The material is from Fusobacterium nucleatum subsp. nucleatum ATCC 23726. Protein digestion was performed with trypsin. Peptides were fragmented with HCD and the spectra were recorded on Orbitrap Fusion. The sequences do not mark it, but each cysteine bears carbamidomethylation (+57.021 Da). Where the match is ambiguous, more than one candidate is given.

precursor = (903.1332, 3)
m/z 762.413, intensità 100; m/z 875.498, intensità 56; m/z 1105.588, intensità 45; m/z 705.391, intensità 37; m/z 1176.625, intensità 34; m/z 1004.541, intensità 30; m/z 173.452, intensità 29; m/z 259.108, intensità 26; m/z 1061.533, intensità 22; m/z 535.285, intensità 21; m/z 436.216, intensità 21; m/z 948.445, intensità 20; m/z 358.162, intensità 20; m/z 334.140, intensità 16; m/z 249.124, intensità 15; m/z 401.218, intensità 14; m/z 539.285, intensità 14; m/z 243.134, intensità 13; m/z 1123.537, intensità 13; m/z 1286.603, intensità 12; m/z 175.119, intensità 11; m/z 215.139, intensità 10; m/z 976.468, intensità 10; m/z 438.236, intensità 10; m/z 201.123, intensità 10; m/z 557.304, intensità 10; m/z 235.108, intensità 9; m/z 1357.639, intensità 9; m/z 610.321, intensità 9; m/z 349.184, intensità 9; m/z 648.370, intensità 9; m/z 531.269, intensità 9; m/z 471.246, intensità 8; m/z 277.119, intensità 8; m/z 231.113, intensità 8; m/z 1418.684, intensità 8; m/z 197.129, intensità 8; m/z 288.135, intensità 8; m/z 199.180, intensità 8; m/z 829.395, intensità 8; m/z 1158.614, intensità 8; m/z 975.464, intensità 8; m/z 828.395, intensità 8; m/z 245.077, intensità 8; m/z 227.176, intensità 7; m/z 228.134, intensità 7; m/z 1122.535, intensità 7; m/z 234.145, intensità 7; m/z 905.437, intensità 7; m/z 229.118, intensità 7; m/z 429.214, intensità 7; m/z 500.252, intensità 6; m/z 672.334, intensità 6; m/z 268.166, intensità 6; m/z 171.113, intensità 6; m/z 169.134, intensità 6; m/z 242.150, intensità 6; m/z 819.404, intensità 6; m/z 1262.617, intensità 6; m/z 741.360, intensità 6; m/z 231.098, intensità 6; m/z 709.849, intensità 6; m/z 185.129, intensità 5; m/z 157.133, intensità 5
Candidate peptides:
  GVGSKQN(deam)FELLEDLATEIGGIVSSSR (0.98)
Modifications: deamidation on N7 | Chemical formula: C116H191N31O43 | Theoretical neutral mass: 2706.3712 Da | Mass error: +2.4 ppm | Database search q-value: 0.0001 | Taxon: Fusobacterium nucleatum | Observed mass: 2706.378 Da
Identified fragments: [(157.133, "LA-CO internal"), (171.113, "IG internal"), (175.119, "y1"), (185.129, "LA internal"), (199.180, "LL-CO internal"), (201.123, "DL-CO internal"), (215.139, "EL-CO internal"), (227.176, "LL internal"), (228.134, "IGG internal"), (229.118, "DL internal"), (231.098, "TE internal"), (243.134, "EL internal"), (245.077, "ED internal"), (249.124, "FE-CO internal"), (259.108, "FE-H2O internal"), (277.119, "FE internal"), (349.184, "y3"), (358.162, "LED internal"), (401.218, "GSKQ internal"), (436.216, "y4"), (471.246, "LLED internal"), (531.269, "b10^2"), (535.285, "y5"), (557.304, "b6"), (648.370, "y6"), (672.334, "b7"), (705.391, "y7"), (709.849, "b13^2"), (762.413, "y8"), (819.404, "b8"), (875.498, "y9"), (948.445, "b9"), (1004.541, "y10"), (1061.533, "b10"), (1105.588, "y11"), (1158.614, "y12-H2O"), (1176.625, "y12"), (1418.684, "b13")]